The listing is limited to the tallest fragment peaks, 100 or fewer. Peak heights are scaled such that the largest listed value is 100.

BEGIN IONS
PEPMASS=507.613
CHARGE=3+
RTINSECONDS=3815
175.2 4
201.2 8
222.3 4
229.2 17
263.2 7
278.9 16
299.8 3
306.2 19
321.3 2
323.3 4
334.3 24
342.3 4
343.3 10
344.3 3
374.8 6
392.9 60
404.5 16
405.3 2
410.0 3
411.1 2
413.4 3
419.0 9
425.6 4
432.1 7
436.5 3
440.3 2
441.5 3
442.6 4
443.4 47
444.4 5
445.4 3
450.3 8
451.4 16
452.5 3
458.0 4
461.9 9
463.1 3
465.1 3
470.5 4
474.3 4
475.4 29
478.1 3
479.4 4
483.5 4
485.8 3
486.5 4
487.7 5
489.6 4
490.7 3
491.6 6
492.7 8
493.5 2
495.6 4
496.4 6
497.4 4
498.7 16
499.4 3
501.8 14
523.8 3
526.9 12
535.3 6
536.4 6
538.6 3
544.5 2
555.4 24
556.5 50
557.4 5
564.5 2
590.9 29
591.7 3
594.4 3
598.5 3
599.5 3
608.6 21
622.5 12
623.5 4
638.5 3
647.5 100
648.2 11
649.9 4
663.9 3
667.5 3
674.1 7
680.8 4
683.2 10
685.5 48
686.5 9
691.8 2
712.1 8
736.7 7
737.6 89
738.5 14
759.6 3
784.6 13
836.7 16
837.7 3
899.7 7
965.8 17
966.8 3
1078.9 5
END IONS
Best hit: [+304.2071]-VAFDVEIHMR
Assignment confidence: firm
Modifications: a TMTpro tag on the N-terminus | Elemental formula: C62[13C]7H110N16[15N]2O18S | Organism: Homo sapiens | Observed mass: 1519.817 Da
Labelled peaks:
737.6,b4
392.9,y6++
556.5,y4
685.5,y5
443.4,y3
475.4,b2
334.3,y5-H2O++
608.6,b8++
306.2,y2
965.8,b6
404.5,b1
836.7,b5
278.9,y4++
738.5,b4 iso1
501.8,precursor-H2O+++
784.6,y6
622.5,b3
343.3,y5++
419.0,b5++
686.5,y5 iso1
450.3,y7++
444.4,y3 iso1
557.4,y4 iso1
623.5,b3 iso1
175.2,y1
837.7,b5 iso1
966.8,b6 iso1
405.3,b1 iso1

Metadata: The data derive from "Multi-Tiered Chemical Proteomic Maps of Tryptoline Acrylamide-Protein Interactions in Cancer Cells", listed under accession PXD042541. Organism(s): Homo sapiens. The sample: strain: Ramos; material: cells. Digestion of the proteins employed trypsin. Note that fragmentation was by CID. Fragment m/z values are accurate only to about 0.5.